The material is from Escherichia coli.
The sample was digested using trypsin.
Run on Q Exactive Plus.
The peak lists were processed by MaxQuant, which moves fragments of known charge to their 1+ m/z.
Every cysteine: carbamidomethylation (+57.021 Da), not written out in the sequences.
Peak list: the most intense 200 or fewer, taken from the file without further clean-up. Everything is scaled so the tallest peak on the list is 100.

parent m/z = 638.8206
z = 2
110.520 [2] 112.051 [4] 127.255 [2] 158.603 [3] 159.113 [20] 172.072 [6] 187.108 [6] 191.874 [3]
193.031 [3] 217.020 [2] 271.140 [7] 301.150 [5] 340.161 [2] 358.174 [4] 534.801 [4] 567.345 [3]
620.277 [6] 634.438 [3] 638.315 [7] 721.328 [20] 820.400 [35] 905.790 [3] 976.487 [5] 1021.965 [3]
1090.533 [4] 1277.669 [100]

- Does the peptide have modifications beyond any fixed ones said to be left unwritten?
  Nope.

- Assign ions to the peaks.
  620.277 [y5]; 721.328 [y6 +T]; 820.400 [y7 +V]; 976.487 [y9 +GV]; 1090.533 [y10 +N]; 187.108 [b2 +SV]; 301.150 [b3 +N]; 358.174 [b4 +G]; 340.161 [b4-H2O]; 159.113 [a2]; 172.072 [internal-NG]; 271.140 [internal-VNG]

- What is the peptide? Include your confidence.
  SVNGVVTACNQK
Estimated probability: 99%

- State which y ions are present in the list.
  y5, y6, y7, y9 and y10.

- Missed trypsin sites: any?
  None present.

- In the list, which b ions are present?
  b2, b3 and b4.

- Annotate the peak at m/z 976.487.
  Assignment for m/z 976.487: y9, i.e. the last 9 residues (GVVTACNQK), charge 1+.